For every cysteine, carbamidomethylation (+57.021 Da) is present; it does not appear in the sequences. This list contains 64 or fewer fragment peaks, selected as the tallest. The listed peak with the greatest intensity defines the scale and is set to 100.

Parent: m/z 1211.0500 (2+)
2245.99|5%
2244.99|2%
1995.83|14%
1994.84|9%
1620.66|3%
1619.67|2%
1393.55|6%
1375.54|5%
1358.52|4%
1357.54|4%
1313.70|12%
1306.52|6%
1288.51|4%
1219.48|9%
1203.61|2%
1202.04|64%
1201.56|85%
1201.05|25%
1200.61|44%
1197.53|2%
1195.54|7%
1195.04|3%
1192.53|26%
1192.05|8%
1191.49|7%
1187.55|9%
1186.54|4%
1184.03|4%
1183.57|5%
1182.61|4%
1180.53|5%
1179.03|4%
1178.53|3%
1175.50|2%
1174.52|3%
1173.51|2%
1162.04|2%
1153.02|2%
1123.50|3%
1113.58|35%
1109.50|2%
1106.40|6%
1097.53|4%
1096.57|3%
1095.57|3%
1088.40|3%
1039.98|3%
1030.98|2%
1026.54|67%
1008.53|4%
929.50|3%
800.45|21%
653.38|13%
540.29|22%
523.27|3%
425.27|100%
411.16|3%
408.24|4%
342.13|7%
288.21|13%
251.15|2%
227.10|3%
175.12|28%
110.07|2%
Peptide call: RQFSSPEDCLSSPEFLDHIR via the M+1 peak
ID confidence: low
Next best: RQ[Deamidated]FSSPEDCLSSPEFLDHIR - very low; R[Deamidated]QFSSPEDCLSSPEFLDHIR - very low
Protein's organism: Homo sapiens
Measured neutral mass: 2420.085 Da (M+1 peak)
Identified fragments under the best match:
- 110.07: Imm-H
- 175.12: y1
- 227.10: int PE
- 251.15: int HI
- 288.21: y2
- 342.13: int PED
- 408.24: y3-NH3
- 425.27: y3
- 523.27: y4-NH3
- 540.29: y4
- 653.38: y5
- 800.45: y6
- 929.50: y7
- 1008.53: y8-H2O
- 1026.54: y8
- 1095.57: y9-H2O
- 1096.57: y9-H2O iso1
- 1113.58: y9
- 1183.57: y10-NH3
- 1200.61: y10
- 1313.70: y11

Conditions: Organism: Homo sapiens. The peptide ions were fragmented by HCD.